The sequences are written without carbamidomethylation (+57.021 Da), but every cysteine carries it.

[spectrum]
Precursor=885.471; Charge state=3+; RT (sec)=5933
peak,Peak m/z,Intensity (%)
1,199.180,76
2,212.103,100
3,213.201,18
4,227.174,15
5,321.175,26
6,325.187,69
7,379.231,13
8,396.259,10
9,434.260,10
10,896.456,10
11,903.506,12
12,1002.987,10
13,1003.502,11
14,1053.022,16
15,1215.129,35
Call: IIPNLVNVSSERAQDDLAGLDLSSK
Confidence in the match: 0.90
Chemical formula: C113H192N32O41
Calculated mass: 2653.3923 Da
Neutral mass: 2653.391 Da
Annotated peaks: 199.180: a2, 227.174: b2, 321.175: y3, 325.187: int IPN, 434.260: y4, 903.506: y9, 1002.987: y19(2+)

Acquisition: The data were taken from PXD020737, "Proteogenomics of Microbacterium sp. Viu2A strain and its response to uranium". Sample organism: Microbacterium sp. Recorded for this sample: strain: Viu2A. The peptides result from digestion with trypsin. Data were collected on Q Exactive HF.